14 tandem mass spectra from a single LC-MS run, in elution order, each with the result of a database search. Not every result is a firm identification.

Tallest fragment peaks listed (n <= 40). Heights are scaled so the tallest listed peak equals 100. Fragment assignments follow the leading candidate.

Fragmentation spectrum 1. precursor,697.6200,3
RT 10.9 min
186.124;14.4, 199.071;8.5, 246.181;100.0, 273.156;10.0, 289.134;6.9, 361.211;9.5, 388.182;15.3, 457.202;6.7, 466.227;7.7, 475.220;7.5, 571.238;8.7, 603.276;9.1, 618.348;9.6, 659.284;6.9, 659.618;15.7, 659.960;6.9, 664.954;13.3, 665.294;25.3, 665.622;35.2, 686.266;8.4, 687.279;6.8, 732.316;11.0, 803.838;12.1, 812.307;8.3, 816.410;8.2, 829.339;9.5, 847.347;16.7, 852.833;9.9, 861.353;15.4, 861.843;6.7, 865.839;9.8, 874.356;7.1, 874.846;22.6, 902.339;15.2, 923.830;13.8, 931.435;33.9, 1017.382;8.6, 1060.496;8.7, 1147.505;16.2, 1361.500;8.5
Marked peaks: y2 +VK 246.181, y3 +D 361.211, y5 +EK 618.348, y14 2+ 852.833, b3 +SGK 273.156, b15 2+ 865.839, y7-H3PO4 816.410, y8-H3PO4 931.435, y8-H3PO4 2+ 466.227, y9-H3PO4 1060.496, y10-H3PO4 1147.505, y14-H3PO4 2+ 803.838, b5-NH3 457.202, b8-NH3 829.339, b16-H3PO4 2+ 874.356, prec-H3PO4 3+ 664.954, int(GK) 186.124, prec-H3PO4 3+ M+1 665.294
Plausible peptides:
  SGKNSQEDSEDS(ph)EEKDVK (prob. 98%)

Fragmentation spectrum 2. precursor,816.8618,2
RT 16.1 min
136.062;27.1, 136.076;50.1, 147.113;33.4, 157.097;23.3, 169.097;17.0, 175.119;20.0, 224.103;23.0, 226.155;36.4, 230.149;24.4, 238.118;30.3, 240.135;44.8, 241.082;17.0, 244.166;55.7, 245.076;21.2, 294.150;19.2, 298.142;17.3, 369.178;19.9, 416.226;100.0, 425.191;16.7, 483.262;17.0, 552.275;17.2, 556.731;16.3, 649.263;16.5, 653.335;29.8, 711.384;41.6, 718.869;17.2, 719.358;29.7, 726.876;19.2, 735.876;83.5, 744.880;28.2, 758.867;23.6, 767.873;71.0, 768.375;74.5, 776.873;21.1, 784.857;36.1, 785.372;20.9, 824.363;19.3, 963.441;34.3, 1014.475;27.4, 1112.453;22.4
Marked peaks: y1 +K 147.113, y2 +M(ox) 294.150, y3 +M 425.191, y8 824.363, b9 963.441, y2-CH4SO 230.149, b4-H2O 369.178, b7-H3PO4 711.384, prec-H3PO4 2+ 767.873, prec-H3PO4 2+ M+1 768.375
Plausible peptides:
  TSTPVRS(ph)PGGSTMM(ox)K (prob. 55%)
  T(ph)STPVRSPGGSTMM(ox)K (prob. 15%)
  TS(ph)TPVRSPGGSTMM(ox)K (prob. 10%)
  TST(ph)PVRSPGGSTMM(ox)K (prob. 5%)
  other (prob. 15%)
The site of the modification is ambiguous.

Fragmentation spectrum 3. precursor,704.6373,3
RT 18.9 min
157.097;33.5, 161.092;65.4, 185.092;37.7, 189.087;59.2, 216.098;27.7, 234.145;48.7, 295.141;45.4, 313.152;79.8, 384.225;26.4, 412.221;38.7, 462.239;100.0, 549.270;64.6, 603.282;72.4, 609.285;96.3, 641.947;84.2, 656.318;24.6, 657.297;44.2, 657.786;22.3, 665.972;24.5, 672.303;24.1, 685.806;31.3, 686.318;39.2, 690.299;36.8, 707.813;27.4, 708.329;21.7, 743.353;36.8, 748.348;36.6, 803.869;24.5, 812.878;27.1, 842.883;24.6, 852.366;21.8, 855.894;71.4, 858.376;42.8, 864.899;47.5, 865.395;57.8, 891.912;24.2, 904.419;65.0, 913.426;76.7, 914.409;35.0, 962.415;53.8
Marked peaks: y2 +SK 234.145, y4 +PM 462.239, y5 +S 549.270, y7 +GH 743.353, y8 +D 858.376, y17 2+ 962.415, y17 3+ 641.947, b2 +ST 189.087, y12-H3PO4 2+ 657.297, y13-H3PO4 2+ 707.813, y16-H3PO4 2+ 864.899, y17-H3PO4 2+ 913.426, a2 161.092, int(PSQ-H2O) 295.141, int(PSQ) 313.152, int(PSQV) 412.221, y16-H3PO4 2+ M+1 865.395
Plausible peptides:
  STPSQVTS(ph)EEKDGHSPMSK (prob. 90%)
  STPSQVT(ph)SEEKDGHSPMSK (prob. 10%)
The site of the modification is ambiguous.

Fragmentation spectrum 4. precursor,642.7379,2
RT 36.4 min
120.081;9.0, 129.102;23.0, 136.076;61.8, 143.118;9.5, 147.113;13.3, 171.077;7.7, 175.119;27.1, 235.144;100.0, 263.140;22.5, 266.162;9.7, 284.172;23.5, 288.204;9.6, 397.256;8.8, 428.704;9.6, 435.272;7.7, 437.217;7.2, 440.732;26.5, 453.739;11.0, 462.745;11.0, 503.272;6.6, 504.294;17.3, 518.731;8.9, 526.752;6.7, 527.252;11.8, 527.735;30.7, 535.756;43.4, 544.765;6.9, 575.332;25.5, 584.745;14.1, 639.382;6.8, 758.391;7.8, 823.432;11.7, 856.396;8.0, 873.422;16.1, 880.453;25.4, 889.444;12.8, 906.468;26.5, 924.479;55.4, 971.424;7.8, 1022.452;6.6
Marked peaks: y1 +R 175.119, y2 +L 288.204, y3 +F 435.272, y4-H3PO4 504.294, y5-H3PO4 575.332, immonium F 120.081
Plausible peptides:
  QSDS(ph)NAS(ph)FLR (prob. 50%)
  QS(ph)DSNAS(ph)FLR (prob. 35%)
The site of the modification is ambiguous.

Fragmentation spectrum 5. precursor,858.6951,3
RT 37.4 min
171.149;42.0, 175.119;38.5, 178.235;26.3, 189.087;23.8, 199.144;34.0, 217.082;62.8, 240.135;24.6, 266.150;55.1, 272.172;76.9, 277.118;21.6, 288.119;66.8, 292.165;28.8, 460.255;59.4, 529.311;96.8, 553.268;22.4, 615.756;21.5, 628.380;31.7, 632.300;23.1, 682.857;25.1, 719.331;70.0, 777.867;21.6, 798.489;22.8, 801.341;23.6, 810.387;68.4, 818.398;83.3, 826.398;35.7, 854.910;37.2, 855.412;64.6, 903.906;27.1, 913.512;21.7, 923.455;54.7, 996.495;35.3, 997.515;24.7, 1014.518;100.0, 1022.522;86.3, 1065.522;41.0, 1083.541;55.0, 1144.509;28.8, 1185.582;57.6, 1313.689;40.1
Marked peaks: y1 +R 175.119, y4 +PEK 529.311, y5 +V 628.380, y7 +AV 798.489, y8 +D 913.512, b2 +SE 217.082, b3 +A 288.119, y17-H3PO4 2+ 903.906, a2 189.087
Plausible peptides:
  SEAVGPEPGSSGEET(ph)S(ph)DAVVPEKR (prob. 20%)
  SEAVGPEPGS(ph)S(ph)GEETSDAVVPEKR (prob. 20%)
  SEAVGPEPGS(ph)SGEET(ph)SDAVVPEKR (prob. 15%)
  SEAVGPEPGS(ph)SGEETS(ph)DAVVPEKR (prob. 15%)
  other (prob. 30%)
The site of the modification is ambiguous.

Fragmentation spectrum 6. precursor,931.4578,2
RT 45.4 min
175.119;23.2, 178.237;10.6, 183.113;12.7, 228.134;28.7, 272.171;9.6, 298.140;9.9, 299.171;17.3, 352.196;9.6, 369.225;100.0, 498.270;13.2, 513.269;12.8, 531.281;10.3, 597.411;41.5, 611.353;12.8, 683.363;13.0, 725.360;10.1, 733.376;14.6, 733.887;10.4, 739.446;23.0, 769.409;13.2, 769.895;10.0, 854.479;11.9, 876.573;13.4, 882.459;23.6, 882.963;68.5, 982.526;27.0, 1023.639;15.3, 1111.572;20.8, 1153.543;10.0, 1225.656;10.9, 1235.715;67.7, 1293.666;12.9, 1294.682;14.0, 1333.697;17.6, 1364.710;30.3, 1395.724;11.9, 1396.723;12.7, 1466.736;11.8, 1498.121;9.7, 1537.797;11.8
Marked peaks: y1 +R 175.119, y2 +P 272.171, y3 +P 369.225, y4 +E 498.270, y5 +I 611.353, y6 +K 739.446, y7 +D 854.479, y8 +Q 982.526, y9 +E 1111.572, b2 +LN 228.134, b3 +A 299.171, y3-NH3 352.196, y11-H3PO4 1293.666, y12-H3PO4 1364.710, y13-H3PO4 2+ 733.376, b13-H3PO4 1395.724, prec-H3PO4 2+ 882.459, b13-H3PO4 M+1 1396.723
Plausible peptides:
  LNATAS(ph)LEQDKIEPPR (prob. 95%)

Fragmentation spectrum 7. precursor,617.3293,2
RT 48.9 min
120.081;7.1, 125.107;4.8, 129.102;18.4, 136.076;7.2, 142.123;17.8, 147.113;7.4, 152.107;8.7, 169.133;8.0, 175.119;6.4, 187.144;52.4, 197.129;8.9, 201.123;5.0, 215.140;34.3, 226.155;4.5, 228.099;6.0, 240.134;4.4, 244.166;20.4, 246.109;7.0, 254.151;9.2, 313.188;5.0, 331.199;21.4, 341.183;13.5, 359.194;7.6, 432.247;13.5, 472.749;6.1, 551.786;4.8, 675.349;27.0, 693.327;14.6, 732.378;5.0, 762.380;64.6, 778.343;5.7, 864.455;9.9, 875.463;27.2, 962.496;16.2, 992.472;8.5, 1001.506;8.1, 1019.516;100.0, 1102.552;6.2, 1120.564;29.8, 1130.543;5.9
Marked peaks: y1 +K 147.113, y2 +P 244.166, y3 +S 331.199, y4 +T 432.247, y6 +GW 675.349, y7 +S 762.380, y8 +L 875.463, y9 +S 962.496, y10 +G 1019.516, y11 +T 1120.564, b2 +LT 215.140, b4 +GS 359.194, y1-H2O 129.102, y2-H2O 226.155, y3-H2O 313.188, y9-H2O 2+ 472.749, y10-H2O 1001.506, y11-H2O 1102.552, y11-H2O 2+ 551.786, b2-H2O 197.129, b3-H2O 254.151, b4-H2O 341.183, a2 187.144, int(SL) 201.123, int(TGS-H2O) 228.099, int(TGS) 246.109
Plausible peptides:
  LTGSLSGWTSPK (prob. 99%)

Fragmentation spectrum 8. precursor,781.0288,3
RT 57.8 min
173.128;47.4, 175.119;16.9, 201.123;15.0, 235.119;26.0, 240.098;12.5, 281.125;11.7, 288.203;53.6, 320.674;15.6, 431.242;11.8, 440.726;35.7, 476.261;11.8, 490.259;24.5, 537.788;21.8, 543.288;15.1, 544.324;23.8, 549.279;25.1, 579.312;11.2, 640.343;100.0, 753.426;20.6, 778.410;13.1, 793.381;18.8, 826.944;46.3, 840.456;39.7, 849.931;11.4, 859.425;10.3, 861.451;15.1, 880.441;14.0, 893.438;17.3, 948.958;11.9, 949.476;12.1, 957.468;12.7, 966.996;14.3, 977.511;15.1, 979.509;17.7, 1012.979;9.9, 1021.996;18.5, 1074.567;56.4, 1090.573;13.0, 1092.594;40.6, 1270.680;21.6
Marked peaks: y1 +R 175.119, y2 +L 288.203, b2 +SI 201.123, y5-H3PO4 543.288, y14-H3PO4 2+ 793.381, y15-H3PO4 2+ 849.931, y16-H3PO4 2+ 893.438, y17-H3PO4 2+ 957.468, y18-H3PO4 2+ 1021.996, b6-H2O 640.343, a2 173.128
Plausible peptides:
  SIEQSIEQEEGLNRSS(ph)ADLR (prob. 65%)
  SIEQSIEQEEGLNRS(ph)SADLR (prob. 20%)
The site of the modification is ambiguous.

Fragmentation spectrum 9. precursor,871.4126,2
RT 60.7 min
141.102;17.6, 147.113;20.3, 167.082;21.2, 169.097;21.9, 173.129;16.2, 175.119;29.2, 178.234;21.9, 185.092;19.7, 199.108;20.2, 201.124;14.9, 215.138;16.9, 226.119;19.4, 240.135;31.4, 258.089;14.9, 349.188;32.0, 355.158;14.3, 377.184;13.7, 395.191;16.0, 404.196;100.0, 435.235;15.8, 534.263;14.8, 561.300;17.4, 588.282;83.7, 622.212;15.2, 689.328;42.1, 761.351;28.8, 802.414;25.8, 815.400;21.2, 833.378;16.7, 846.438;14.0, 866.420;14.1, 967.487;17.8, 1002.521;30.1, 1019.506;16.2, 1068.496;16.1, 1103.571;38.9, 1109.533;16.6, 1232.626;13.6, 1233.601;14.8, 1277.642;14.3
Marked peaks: y1 +K 147.113, y3 +PC(cam) 404.196, y5 +PS 588.282, y6 +T 689.328, y7 +L 802.414, y9 +SI 1002.521, y10 +T 1103.571, y11 +E 1232.626, b5-NH3 622.212
Plausible peptides:
  QT(ph)SLETSILTPSPC(cam)K (prob. 50%)
  QTS(ph)LETSILTPSPC(cam)K (prob. 50%)
The site of the modification is ambiguous.

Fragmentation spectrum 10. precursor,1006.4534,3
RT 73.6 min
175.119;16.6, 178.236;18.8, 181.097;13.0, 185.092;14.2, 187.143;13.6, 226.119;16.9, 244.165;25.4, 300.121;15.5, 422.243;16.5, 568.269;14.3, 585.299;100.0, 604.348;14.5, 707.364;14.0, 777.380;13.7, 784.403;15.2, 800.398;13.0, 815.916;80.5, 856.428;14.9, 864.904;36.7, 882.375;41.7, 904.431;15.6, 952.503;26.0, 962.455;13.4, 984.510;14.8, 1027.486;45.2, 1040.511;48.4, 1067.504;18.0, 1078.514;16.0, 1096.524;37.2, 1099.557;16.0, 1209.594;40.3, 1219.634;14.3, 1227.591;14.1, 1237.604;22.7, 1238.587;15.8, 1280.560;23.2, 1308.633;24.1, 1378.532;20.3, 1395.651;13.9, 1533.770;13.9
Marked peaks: y7 904.431, y8 +Y 1067.504, y10 +GL 1237.604, b12 1378.532, y17-NH3 2+ 962.455, b8-H3PO4 882.375, b10-H3PO4 1078.514, b12-H3PO4 1280.560
Plausible peptides:
  (pyro)-QGFPDRES(ph)PVSDLTSTGLYQDKQEEK (prob. 55%)
  other (prob. 45%)

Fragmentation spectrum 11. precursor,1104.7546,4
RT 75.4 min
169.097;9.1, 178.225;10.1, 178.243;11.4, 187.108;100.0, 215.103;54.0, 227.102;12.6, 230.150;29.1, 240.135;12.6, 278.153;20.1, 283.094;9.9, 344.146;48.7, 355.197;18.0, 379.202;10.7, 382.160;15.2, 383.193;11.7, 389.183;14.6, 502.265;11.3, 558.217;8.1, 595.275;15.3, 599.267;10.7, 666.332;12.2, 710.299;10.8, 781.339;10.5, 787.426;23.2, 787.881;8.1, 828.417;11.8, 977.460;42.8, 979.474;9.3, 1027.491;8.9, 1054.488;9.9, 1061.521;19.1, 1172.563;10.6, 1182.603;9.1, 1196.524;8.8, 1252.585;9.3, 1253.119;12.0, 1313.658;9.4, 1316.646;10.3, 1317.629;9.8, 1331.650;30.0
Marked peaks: y2 +KM 278.153, y3 +T 379.202, y5 +SE 595.275, y6 +D 710.299, y7 +A 781.339, y9 +PV 977.460, y12 +PEK 1331.650, y12 2+ 666.332, b2 +DV 215.103, b3 +E 344.146, a2 187.108, int(EP) 227.102, int(TK) 230.150, int(PEK) 355.197, int(PVAD) 383.193, int(EMK) 389.183, int(PYQL) 502.265, int(PVADSE) 599.267
Plausible peptides:
  DVEMGNS(ph)VIEENEMKKPYQLIAQDNEPEKPVADSETKM (prob. 75%)
  DVEMGNSVIEENEMKKPY(ph)QLIAQDNEPEKPVADSETKM (prob. 15%)
The site of the modification is ambiguous.

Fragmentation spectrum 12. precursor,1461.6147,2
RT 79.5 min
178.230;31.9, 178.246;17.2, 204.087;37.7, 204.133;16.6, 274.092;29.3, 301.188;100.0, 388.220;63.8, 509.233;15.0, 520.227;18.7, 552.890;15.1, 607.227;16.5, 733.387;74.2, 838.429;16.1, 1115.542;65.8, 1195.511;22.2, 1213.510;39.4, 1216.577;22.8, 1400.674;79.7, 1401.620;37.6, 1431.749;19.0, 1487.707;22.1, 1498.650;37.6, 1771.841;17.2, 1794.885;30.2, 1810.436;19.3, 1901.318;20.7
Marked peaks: y2 +GK 204.133, y3 +P 301.188, y4 +S 388.220, y7 +PTF 733.387, y11 1213.510, y13 +ST 1401.620, y14 +P 1498.650, y11-H3PO4 1115.542, y11-H2O 1195.511, y12-H3PO4 1216.577, y14-H3PO4 1400.674, y15-H3PO4 1487.707, y18-H3PO4 1794.885
Plausible peptides:
  GYSYFTGSS(ph)PPLSPSTPSES(ph)PTFSPGK (prob. 40%)
  GYS(ph)YFTGSSPPLSPSTPSES(ph)PTFSPGK (prob. 10%)
  GYSYFTGS(ph)SPPLSPSTPSES(ph)PTFSPGK (prob. 10%)
  GYSY(ph)FTGSSPPLSPSTPSES(ph)PTFSPGK (prob. 10%)
  other (prob. 30%)
The site of the modification is ambiguous.

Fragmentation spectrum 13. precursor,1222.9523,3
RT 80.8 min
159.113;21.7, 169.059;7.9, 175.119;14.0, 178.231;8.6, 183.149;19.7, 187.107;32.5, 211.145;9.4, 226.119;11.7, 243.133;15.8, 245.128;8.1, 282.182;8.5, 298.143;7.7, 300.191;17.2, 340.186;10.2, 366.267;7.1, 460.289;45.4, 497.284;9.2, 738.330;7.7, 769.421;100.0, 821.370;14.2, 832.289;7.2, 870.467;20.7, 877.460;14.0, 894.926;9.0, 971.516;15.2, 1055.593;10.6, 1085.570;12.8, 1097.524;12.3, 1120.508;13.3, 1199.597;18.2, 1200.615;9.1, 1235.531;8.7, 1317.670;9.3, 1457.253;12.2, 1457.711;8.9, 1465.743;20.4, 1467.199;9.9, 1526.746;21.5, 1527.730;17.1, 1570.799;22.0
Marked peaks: y1 +R 175.119, y4 +ALT 460.289, y7 +PPD 769.421, y8 +T 870.467, y9 +T 971.516, y11 +NN 1199.597, y14 +PTE 1526.746, b2 +SV 187.107, b3 +I 300.191, y28-H3PO4 2+ 1465.743, b3-H2O 282.182, a2 159.113, int(PL-CO) 183.149, int(PL) 211.145, int(IE) 243.133, int(IEP) 340.186
Plausible peptides:
  SVIEPLPVTPTRDVATSPIS(ph)PTENNTTPPDALTR (prob. 35%)
  SVIEPLPVTPTRDVATS(ph)PISPTENNTTPPDALTR (prob. 30%)
  SVIEPLPVT(ph)PTRDVATSPISPTENNTTPPDALTR (prob. 15%)
  other (prob. 20%)
The site of the modification is ambiguous.

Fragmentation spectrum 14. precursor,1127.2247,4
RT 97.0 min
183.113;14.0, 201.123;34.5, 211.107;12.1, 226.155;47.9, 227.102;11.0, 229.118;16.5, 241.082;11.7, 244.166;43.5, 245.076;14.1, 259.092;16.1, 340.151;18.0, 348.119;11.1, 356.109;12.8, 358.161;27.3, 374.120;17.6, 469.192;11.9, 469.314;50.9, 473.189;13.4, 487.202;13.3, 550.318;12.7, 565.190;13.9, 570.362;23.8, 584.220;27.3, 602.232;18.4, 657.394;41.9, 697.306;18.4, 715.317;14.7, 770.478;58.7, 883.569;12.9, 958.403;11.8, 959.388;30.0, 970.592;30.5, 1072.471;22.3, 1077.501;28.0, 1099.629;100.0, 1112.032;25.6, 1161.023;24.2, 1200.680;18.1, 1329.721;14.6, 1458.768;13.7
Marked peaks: y2 +PK 244.166, y4 +PK 469.314, y5 +T 570.362, y6 +S 657.394, y7 +L 770.478, y8 +I 883.569, y9 +S 970.592, y10 +E 1099.629, y10 2+ 550.318, y11 +T 1200.680, y12 +E 1329.721, y13 +E 1458.768, b2 +EV 229.118, b3 +E 358.161, b4 +E 487.202, b5 +D 602.232, b6 +L 715.317, b8 +DE 959.388, b9 +L 1072.471, y2-H2O 226.155, y21-H3PO4 2+ 1161.023, b2-H2O 211.107, b3-H2O 340.151, b4-H2O 469.192, b5-H2O 584.220, b6-H2O 697.306, a2 201.123, int(PE) 227.102, int(EE-H2O) 241.082, int(ED) 245.076, int(EE) 259.092, int(EED-H2O) 356.109, int(EED) 374.120, int(VEED) 473.189
Plausible peptides:
  EVEEDLDELYDSLEMYNPS(ph)DS(ph)GPEMEETESILSTPKPK (prob. 60%)
  EVEEDLDELYDS(ph)LEMYNPSDS(ph)GPEMEETESILSTPKPK (prob. 10%)
  EVEEDLDELYDS(ph)LEMYNPS(ph)DSGPEMEETESILSTPKPK (prob. 5%)
  EVEEDLDELYDSLEMY(ph)NPSDS(ph)GPEMEETESILSTPKPK (prob. 5%)
  other (prob. 20%)
The site of the modification is ambiguous.

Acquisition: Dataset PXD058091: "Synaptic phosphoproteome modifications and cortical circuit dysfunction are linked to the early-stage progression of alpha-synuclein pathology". Species of origin: Mus musculus. Proteolysis: trypsin. Fragment spectra were generated by HCD and measured on Orbitrap Fusion Lumos.